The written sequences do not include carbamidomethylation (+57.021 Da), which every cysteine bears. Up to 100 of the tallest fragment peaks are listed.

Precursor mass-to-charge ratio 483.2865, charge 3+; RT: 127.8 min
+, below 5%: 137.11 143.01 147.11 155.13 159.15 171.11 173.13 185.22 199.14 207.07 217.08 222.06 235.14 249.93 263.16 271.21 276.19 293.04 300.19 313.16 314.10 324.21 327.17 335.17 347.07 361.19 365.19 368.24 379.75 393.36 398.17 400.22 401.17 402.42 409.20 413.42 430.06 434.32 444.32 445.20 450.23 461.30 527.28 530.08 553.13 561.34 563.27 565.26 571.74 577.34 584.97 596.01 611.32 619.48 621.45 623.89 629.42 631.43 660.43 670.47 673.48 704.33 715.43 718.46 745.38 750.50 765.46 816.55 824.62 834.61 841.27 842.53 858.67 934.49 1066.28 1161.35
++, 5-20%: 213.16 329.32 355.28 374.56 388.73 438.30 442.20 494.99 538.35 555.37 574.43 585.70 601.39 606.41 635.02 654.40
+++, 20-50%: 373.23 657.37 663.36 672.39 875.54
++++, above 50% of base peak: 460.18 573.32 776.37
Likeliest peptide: HNLIQGLVLSPTR (0.99)
Mods: none | Elemental formula: C64H110N20O18 | Precursor error: +4.8 ppm | Backbone bonds with an ion: 8 of 12 | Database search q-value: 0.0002 | Protein match: Probable eukaryotic initiation factor 4A (CGC20_4560, A0A3S5H4X0) | Location: 92-104 | Observed mass: 1446.838 Da
Identified fragments: y4 = 460.18, y5 = 573.32, b7 = 776.37, y3 = 373.23, b6 = 663.36, y6 = 672.39, b8 = 875.54, y6-H2O = 654.40, y5-H2O = 555.37, b8(2+) = 438.30, b7(2+) = 388.73, b5 = 606.41, y5 isotope = 574.43, b9(2+) = 494.99, b10(2+) = 538.35, y4-H2O = 442.20, y3-H2O = 355.28, a4 = 450.23, y2 = 276.19, y8 = 842.53, b3 = 365.19, y6 isotope = 673.48

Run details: The sample comes from Leishmania donovani. The sample: strain: HU3; material: promastigote cells; time: mid-logarithmic growth phase; medium: RPMI with 10% fetal bovine serum and hemin. The digesting enzyme was trypsin. For these measurements the instrument was LTQ Orbitrap Velos. The fragment scans are low resolution (about ±0.5 m/z).